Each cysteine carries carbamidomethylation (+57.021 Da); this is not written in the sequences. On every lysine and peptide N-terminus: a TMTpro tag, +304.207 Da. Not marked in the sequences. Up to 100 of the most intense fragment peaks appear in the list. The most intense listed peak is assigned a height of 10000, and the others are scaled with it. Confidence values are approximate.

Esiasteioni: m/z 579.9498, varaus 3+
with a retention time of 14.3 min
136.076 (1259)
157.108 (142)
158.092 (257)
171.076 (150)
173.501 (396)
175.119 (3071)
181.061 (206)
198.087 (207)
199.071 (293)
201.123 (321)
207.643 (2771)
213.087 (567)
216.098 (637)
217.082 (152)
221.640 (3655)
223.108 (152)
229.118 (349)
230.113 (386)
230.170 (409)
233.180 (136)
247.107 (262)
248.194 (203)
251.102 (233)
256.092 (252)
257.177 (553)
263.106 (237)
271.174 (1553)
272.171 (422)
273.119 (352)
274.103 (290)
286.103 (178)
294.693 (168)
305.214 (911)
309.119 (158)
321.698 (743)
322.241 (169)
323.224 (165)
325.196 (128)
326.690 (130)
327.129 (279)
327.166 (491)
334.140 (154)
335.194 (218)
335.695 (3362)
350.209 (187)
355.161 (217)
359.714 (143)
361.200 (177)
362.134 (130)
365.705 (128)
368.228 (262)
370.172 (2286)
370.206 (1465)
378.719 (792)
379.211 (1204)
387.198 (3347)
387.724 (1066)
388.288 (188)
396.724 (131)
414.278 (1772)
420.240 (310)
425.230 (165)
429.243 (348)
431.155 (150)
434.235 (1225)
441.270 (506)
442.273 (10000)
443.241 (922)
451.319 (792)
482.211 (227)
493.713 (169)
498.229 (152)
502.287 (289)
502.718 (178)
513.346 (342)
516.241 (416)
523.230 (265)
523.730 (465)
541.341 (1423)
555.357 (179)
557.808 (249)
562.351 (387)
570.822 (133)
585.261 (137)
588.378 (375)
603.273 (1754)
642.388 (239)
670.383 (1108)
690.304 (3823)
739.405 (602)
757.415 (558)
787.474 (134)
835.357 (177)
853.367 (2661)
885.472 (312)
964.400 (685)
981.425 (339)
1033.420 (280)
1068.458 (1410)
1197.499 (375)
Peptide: HVESQYSSEPDR - 99%
Formula: C67[13C]7H113N19[15N]2O27 | Calculated monoisotopic mass: 1736.8290 Da | Error: -0.8 ppm | Cleavages seen: 10 of 11 | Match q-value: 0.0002 | Protein match: Regulating synaptic membrane exocytosis 1 (Rims1, A0A8I6GLS3) | Residues: 1021-1032 | Observed mass: 1736.828 Da
Peak labels: 136.076: Imm-Y, 157.108: y1-H2O, 158.092: y1-NH3, 175.119: y1, 198.087: internal-SQ-H2O, 199.071: internal-ES-H2O, 201.123: internal-VE-CO, 213.087: internal-PD, 216.098: internal-SQ, 217.082: internal-ES, 221.640: b1++, 223.108: internal-YS-CO, 229.118: internal-VE, 251.102: internal-YS, 271.174: b2++, 273.119: y2-NH3, 305.214: cleaved tag, 326.690: b3-H2O++, 335.695: b3++, 370.172: y3-NH3, 370.206: b4-H2O++, 379.211: b4++, 387.198: y3, 414.278: a1, 434.235: b5-H2O++, 442.273: b1, 443.241: b5++, 482.211: y8-H2O++, 498.229: y4-H2O, 513.346: a2, 516.241: y4, 541.341: b2, 585.261: y5-H2O, 603.273: y5, 642.388: a3, 670.383: b3, 690.304: y6, 739.405: b4-H2O, 757.415: b4, 835.357: y7-H2O, 853.367: y7, 885.472: b5, 964.400: y8-NH3, 981.425: y8, 1068.458: y9, 1197.499: y10

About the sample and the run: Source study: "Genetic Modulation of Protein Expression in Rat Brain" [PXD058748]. In terms of species, the sample is from Rattus norvegicus. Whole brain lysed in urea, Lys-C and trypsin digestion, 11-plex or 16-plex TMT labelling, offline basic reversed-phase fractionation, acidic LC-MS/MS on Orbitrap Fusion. Enzyme: trypsin. Acquired on Orbitrap Fusion with HCD.